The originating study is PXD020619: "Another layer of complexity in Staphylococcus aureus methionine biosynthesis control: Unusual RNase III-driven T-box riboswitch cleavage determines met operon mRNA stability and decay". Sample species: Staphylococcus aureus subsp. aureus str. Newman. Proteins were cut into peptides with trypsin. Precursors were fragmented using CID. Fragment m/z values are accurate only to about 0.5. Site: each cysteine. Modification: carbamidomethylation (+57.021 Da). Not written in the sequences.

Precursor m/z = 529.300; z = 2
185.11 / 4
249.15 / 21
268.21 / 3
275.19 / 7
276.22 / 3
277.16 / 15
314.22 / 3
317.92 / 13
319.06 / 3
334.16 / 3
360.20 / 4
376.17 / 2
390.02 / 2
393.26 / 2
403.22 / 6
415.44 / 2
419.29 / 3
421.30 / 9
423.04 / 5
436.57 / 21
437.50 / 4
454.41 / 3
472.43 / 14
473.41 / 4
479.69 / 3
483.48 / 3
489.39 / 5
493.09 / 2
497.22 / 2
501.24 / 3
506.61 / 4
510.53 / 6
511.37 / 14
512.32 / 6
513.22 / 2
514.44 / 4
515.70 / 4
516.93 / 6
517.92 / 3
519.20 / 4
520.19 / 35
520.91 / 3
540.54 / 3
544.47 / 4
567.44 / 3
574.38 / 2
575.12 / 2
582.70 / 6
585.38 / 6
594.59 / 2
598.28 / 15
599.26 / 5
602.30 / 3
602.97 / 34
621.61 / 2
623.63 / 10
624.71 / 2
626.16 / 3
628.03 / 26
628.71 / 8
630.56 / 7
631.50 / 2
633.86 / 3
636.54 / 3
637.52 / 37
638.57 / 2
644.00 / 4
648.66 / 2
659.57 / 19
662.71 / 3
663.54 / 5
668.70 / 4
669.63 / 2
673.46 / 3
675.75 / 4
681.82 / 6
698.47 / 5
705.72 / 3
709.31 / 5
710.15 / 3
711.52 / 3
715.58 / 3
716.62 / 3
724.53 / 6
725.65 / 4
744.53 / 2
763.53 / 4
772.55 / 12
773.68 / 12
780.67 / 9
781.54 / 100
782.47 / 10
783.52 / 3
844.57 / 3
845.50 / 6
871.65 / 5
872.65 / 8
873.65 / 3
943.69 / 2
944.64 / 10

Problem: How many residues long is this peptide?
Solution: Length: 9 residues.

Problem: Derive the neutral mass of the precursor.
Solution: Taking the proton mass 1.00728 off the m/z and then multiplying by 2 gives 1056.585 Da.

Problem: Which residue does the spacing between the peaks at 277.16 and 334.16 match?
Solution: Delta = 57.00; match: glycine (G) (residue mass 57.02).

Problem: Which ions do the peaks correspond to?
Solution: 185.11 is y1 +R(+10.01) | 314.22 is y2 +E | 637.52 is y5 +PII | 724.53 is y6 +S | 781.54 is y7 +G | 944.64 is y8 +Y | 277.16 is b2 +IY | 334.16 is b3 +G | 421.30 is b4 +S | 744.53 is b7 +PII | 763.53 is y7-H2O | 249.15 is a2 | 520.19 is p-H2O²⁺ | 638.57 is y5 iso1 | 782.47 is y7 iso1

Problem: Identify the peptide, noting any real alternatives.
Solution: IYGSPIIER(+10.01) (prob. 99%)

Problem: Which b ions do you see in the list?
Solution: b2, b3, b4 and b7.